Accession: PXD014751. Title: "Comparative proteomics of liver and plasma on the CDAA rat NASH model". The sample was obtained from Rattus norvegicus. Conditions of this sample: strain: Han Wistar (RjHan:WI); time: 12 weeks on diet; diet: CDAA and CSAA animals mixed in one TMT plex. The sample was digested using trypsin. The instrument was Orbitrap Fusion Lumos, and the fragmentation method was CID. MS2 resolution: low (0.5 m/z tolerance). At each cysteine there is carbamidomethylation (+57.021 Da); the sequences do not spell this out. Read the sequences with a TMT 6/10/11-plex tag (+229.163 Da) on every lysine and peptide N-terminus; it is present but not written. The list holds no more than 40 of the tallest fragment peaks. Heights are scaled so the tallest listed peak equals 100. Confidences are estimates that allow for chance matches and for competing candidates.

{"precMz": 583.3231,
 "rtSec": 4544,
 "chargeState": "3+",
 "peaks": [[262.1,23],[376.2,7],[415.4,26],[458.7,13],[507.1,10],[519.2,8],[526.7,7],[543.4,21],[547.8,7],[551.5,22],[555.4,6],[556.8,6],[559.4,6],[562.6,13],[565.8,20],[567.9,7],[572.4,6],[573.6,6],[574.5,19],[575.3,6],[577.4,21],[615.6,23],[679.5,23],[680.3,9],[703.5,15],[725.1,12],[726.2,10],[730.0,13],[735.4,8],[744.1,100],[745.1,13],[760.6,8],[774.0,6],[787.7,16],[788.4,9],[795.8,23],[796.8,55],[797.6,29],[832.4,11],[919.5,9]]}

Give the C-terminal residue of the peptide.
Arginine, i.e. R.

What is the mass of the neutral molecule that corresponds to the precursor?
From (m/z − 1.00728) × 3 we get 1746.947 Da.

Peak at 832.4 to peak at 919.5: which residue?
Gap of 87.1 observed, consistent with residue mass 87.0 for serine (S).

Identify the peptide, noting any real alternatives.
{"IKESPSEQESR": 0.99}

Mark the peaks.
- y2, 262.1
- y4, 519.2
- y6, 735.4
- y7, 832.4
- y8, 919.5
- y10 2+, 703.5
- b3 2+, 415.4
- b7 2+, 615.6
- b8 2+, 679.5
- b9 2+, 744.1
- b10 2+, 787.7
- p-H2O 3+, 577.4

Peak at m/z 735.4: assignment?
m/z 735.4 corresponds to y6, i.e. the last 6 residues (SEQESR), charge 1+.

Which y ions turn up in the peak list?
y2, y4, y6, y7, y8 and y10.

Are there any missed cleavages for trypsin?
n = 1; after K2.